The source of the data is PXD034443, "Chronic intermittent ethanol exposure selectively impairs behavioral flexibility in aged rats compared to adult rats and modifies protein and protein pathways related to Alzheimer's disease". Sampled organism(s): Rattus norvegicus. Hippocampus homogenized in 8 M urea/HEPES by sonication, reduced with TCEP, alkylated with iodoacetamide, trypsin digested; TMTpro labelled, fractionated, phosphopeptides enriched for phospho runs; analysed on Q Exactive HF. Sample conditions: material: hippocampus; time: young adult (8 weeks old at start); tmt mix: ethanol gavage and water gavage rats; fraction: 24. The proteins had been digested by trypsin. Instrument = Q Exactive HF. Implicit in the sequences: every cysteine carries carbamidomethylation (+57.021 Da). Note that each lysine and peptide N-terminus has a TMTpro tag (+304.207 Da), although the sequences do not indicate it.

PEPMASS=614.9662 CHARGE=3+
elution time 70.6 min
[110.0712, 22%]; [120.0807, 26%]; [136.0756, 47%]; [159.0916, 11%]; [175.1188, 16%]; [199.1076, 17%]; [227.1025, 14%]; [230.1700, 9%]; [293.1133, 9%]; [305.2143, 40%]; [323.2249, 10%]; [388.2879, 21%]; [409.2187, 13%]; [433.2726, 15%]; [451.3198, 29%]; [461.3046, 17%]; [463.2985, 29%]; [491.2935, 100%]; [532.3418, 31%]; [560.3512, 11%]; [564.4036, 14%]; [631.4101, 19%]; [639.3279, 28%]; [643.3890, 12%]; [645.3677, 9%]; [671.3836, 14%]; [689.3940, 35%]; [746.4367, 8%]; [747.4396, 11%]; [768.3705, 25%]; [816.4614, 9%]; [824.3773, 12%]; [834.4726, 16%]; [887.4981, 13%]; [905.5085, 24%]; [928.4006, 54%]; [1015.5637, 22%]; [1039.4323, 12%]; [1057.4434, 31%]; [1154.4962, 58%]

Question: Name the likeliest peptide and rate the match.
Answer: WPTPECEMVAYR
Conf.: high

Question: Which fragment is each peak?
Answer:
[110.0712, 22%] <none>; [120.0807, 26%] <none>; [136.0756, 47%] <imm(Y)>; [159.0916, 11%] <imm(W)>; [175.1188, 16%] <y1>; [199.1076, 17%] <internal PT>; [227.1025, 14%] <internal PE>; [230.1700, 9%] <none>; [293.1133, 9%] <none>; [305.2143, 40%] <cleaved tag>; [323.2249, 10%] <none>; [388.2879, 21%] <none>; [409.2187, 13%] <y3>; [433.2726, 15%] <none>; [451.3198, 29%] <none>; [461.3046, 17%] <none>; [463.2985, 29%] <a1>; [491.2935, 100%] <b1>; [532.3418, 31%] <none>; [560.3512, 11%] <a2>; [564.4036, 14%] <none>; [631.4101, 19%] <none>; [639.3279, 28%] <y5>; [643.3890, 12%] <none>; [645.3677, 9%] <none>; [671.3836, 14%] <b3-18>; [689.3940, 35%] <b3>; [746.4367, 8%] <none>; [747.4396, 11%] <none>; [768.3705, 25%] <y6>; [816.4614, 9%] <none>; [824.3773, 12%] <none>; [834.4726, 16%] <none>; [887.4981, 13%] <none>; [905.5085, 24%] <none>; [928.4006, 54%] <y7>; [1015.5637, 22%] <none>; [1039.4323, 12%] <y8-18>; [1057.4434, 31%] <y8>; [1154.4962, 58%] <y9>

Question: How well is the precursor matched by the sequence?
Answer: Taking 614.9661 as the calculated m/z, the error equals +0.1 ppm.

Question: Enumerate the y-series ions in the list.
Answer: y1, y3, y5, y6, y7, y8 and y9.

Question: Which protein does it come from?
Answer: Zyg-11 family member B, cell cycle regulator (Zyg11b, F1M8P2), residues 638 to 649.